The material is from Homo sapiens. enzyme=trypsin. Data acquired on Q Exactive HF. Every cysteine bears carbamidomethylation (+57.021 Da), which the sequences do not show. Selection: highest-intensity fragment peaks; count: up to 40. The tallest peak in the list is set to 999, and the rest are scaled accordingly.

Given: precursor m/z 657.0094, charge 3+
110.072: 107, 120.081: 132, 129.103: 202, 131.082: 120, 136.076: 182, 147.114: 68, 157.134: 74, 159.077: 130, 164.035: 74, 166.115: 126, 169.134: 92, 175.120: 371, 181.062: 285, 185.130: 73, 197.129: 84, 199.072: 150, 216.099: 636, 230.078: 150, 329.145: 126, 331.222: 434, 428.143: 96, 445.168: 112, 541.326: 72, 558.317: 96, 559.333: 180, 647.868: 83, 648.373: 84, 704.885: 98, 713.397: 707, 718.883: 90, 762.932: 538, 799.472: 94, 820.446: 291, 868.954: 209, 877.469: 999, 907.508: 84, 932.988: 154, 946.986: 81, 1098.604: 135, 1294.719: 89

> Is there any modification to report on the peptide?
No, there is none to report.

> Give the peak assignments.
175.120 [y1+]; 331.222 [y2+]; 166.115 [y2++]; 559.333 [y4+]; 558.317 [y9++]; 713.397 [y12++]; 762.932 [y13++]; 820.446 [y14++]; 877.469 [y15++]; 216.099 [b2+]; 445.168 [b4+]; 541.326 [y4-H2O+]; 1098.604 [y9-NH3+]; 1294.719 [y11-NH3+]; 647.868 [y11-NH3++]; 704.885 [y12-NH3++]; 868.954 [y15-NH3++]; 932.988 [y16-NH3++]; 199.072 [b2-NH3+]; 428.143 [b4-NH3+]; 169.134 [int PV-CO]; 197.129 [int PV]; 230.078 [int ND]; 329.145 [int NDV]; 648.373 [y11-NH3++ iso1]

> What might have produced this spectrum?
1. SQNDVNPVSLQLDLDRR: 0.99

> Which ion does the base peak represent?
The ion y15++ gives the peak at m/z 877.469; it corresponds to the last 15 residues (NDVNPVSLQLDLDRR), charge 2+.

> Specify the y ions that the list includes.
y1, y2, y4, y9, y12, y13, y14 and y15.

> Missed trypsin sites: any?
1 left uncut: after R16.

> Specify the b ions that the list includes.
b2 and b4.